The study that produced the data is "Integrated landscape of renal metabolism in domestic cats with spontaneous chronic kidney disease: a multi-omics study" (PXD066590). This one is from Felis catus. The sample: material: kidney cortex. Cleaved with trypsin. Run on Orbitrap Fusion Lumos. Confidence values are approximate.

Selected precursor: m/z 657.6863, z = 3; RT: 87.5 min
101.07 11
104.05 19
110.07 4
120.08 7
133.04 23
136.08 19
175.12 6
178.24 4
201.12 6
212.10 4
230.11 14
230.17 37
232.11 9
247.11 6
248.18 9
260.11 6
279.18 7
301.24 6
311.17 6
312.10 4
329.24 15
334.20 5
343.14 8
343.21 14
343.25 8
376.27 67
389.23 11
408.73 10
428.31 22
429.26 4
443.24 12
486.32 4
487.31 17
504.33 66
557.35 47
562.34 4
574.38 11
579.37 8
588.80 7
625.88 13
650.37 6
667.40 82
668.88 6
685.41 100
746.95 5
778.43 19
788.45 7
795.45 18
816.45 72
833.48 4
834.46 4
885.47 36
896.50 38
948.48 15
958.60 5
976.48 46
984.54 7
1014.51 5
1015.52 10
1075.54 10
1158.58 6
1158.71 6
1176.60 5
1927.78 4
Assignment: [TMT6plex]-VVEQMC[Carbamidomethyl]VTQYQK[TMT6plex], probability 0.99
PTMs: a TMT 6/10/11-plex tag on the N-terminus, carbamidomethylation on C6 and a TMT 6/10/11-plex tag on K12
Share of listed intensity explained: 76%
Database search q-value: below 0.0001
From protein: Major prion protein (PRNP, O18754)
Position in protein: 212-223
Order taken from the database: none
Labelled peaks:
| m/z | ion |
|---|---|
| 101.07 | Q immonium |
| 104.05 | M immonium |
| 133.04 | C(cam) immonium |
| 136.08 | Y immonium |
| 201.12 | int VT |
| 212.10 | int TQ-H2O |
| 230.11 | int TQ |
| 230.17 | cleaved tag |
| 232.11 | int QM-CO |
| 260.11 | int QM |
| 301.24 | a1 |
| 329.24 | b1 |
| 334.20 | y3^2+ |
| 376.27 | y1 |
| 428.31 | b2 |
| 486.32 | y2-H2O |
| 487.31 | y2-NH3 |
| 504.33 | y2 |
| 557.35 | b3 |
| 650.37 | y3-NH3 |
| 667.40 | y3 |
| 685.41 | b4 |
| 778.43 | y4-NH3 |
| 788.45 | a5 |
| 795.45 | y4 |
| 816.45 | b5 |
| 896.50 | y5 |
| 948.48 | a6 |
| 976.48 | b6 |
| 1075.54 | b7 |
| 1158.58 | b8-H2O |
| 1176.60 | b8 |